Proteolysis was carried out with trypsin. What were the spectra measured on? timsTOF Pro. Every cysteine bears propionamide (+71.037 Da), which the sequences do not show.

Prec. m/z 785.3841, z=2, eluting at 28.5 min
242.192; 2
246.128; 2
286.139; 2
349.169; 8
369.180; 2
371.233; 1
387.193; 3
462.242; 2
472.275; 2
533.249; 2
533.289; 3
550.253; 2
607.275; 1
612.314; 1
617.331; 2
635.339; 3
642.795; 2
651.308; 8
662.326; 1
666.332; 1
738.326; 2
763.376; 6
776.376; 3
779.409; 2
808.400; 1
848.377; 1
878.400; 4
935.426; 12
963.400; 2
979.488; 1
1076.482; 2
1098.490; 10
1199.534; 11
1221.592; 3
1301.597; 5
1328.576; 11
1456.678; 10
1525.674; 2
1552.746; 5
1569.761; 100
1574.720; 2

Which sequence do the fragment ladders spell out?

Since the precursor at m/z 785.3841 has charge 2+, its neutral mass is 1568.754 Da.

Starting from water plus a proton (19.018), the y series reads from the C-terminus:
y2 349.169: +330.151 = perhaps C(+71.04) + R (order unknown)
y3 462.242: +113.073 = L/I
y4 533.289: +71.047 = A
y5 662.326: +129.037 = E
y6 763.376: +101.050 = T
y7 878.400: +115.024 = D
y8 935.426: +57.026 = G
y9 1098.490: +163.064 = Y
y10 1199.534: +101.044 = T
y11 1328.576: +129.042 = E
y12 1456.678: +128.102 = K
End of the y ladder to MH+: 113.08 = L/I

Starting from a proton (1.007), the b series reads from the N-terminus:
b? 371.233: +370.226 = unidentified residues
b? 472.275: +101.042 = T
b? 635.339: +163.064 = Y
b? 1221.592: +586.253 = unidentified residues
What remains between the final b ion and the whole peptide (MH+, less water)? 330.16 = perhaps C(+71.04) + R (order unknown)

These steps get as far as LKETYGDTEAL<gap 330.151>, leaving the gaps open. Mass does not tell L from I, so L stands for either.

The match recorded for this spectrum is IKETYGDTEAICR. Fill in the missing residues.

Gap 330.151 -> C(pam)R (330.147)
Its calculated mass is 1568.750 Da, and the precursor gives 1568.754.

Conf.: near certain, 99%
Fragment assignments: prec 1569.761, y8 935.426, y11 1328.576, y10 1199.534, y12 1456.678, y9 1098.490, y2 349.169, y6 763.376, y7 878.400, prec-H2O++ 776.376, b5 635.339, y4 533.289, b11 1221.592, b4 472.275, y3 462.242, b5-H2O 617.331, y5 662.326, b3 371.233